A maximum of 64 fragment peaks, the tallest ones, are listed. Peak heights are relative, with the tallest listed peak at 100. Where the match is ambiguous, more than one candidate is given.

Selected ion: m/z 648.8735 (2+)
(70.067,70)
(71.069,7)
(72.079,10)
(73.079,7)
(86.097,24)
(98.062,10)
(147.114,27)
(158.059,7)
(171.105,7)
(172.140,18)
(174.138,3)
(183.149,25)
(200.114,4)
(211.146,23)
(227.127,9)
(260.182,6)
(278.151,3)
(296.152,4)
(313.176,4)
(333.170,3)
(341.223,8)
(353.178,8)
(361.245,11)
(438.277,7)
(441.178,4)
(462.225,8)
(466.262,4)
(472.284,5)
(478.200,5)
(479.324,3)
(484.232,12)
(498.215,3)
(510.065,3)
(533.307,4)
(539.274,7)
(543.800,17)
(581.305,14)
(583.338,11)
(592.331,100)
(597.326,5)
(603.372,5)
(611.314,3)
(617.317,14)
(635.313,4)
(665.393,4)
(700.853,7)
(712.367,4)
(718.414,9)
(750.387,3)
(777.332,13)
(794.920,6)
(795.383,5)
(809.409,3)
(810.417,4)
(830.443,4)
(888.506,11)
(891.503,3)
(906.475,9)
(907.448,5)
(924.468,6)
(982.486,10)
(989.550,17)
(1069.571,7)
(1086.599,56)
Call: IPPTGIDIETIK
Estimated probability: 99%
Other contenders: none
Mods: none | Theoretical neutral mass: 1295.7337 Da | Explained intensity: 62% | Bonds covered: 9 of 11 | Protein: 2-oxoglutarate dehydrogenase, mitochondrial (LOC413768, A0A7M7MNB4) | Protein positions: 639-650
Peak labels: 592.331 [y11 2+], 70.067 [immonium P], 1086.599 [y10], 147.114 [y1], 183.149 [a2], 86.097 [immonium L/I], 211.146 [b2], 543.800 [y10 2+], 989.550 [y9], 888.506 [y8], 361.245 [y3], 583.338 [y11-H2O 2+], 718.414 [y6], 353.178 [internal-PPTG], 438.277 [a5], 1069.571 [y10-NH3], 71.069 [immonium P isotope], 472.284 [y4-H2O], 603.372 [y5], 597.326 [internal-PTGIDI], 466.262 [b5]

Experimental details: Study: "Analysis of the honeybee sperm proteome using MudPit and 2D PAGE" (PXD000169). This sample is of Apis mellifera origin. Experimental condition: material: sperm; time: adult male, 2-3 weeks after emergence; method: MudPIT, strong cation exchange then C18, Agilent QTOF. Digestion protease: trypsin.